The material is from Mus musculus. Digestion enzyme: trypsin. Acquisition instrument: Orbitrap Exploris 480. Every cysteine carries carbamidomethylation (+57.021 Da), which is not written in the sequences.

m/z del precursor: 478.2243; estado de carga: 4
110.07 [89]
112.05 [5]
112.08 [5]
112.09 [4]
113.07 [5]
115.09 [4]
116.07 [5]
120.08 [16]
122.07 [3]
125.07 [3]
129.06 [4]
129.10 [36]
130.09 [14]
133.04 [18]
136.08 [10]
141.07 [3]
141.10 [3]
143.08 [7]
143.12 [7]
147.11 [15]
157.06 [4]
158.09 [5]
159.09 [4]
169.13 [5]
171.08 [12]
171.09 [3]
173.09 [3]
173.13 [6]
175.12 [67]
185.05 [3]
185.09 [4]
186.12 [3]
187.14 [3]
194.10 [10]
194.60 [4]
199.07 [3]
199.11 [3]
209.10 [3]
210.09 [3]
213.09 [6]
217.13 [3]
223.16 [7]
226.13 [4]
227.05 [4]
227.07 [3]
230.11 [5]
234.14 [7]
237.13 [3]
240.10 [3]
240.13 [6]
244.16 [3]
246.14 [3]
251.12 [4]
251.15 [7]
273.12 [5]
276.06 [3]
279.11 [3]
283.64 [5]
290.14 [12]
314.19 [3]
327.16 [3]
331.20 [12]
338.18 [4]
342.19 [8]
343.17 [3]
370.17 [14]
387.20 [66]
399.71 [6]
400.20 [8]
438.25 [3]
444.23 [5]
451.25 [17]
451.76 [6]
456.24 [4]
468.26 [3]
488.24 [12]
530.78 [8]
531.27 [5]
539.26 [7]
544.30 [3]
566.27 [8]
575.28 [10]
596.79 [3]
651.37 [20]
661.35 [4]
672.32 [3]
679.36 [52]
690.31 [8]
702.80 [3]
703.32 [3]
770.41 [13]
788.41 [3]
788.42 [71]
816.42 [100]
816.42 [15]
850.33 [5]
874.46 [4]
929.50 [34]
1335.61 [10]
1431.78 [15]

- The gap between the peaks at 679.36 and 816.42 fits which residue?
  The gap is 137.06, which matches histidine (H), residue mass 137.06.

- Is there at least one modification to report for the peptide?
  No modifications to list.

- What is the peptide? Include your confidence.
    RGQHSLHLMCDSTPDR (confidence 99%)

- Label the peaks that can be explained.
  175.12 is y1 +R | 290.14 is y2 +D | 387.20 is y3 +P | 194.10 is y3 2+ | 488.24 is y4 +T | 575.28 is y5 +S | 690.31 is y6 +D | 850.33 is y7 +C | 342.19 is b3 +RGQ | 240.13 is b4 2+ +H | 566.27 is b5 +S | 283.64 is b5 2+ | 679.36 is b6 +L | 816.42 is b7 +H | 929.50 is b8 +L | 530.78 is b9 2+ +M | 1335.61 is b11 +CD | 158.09 is y1-NH3 | 273.12 is y2-NH3 | 370.17 is y3-NH3 | 661.35 is b6-H2O | 399.71 is b7-H2O 2+ | 400.20 is b7-NH3 2+ | 703.32 is b12-NH3 2+ | 314.19 is a3 | 651.37 is a6 | 788.42 is a7 | 185.09 is internal PD-CO | 199.11 is internal TP | 213.09 is internal PD | 223.16 is internal LH-CO | 251.15 is internal LH | 276.06 is internal CD | 338.18 is internal HSL | 110.07 is Imm-H | 112.09 is Imm-R-NH3 | 133.04 is Imm-C(cam)

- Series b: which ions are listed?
  b3, b4, b5, b6, b7, b8, b9 and b11.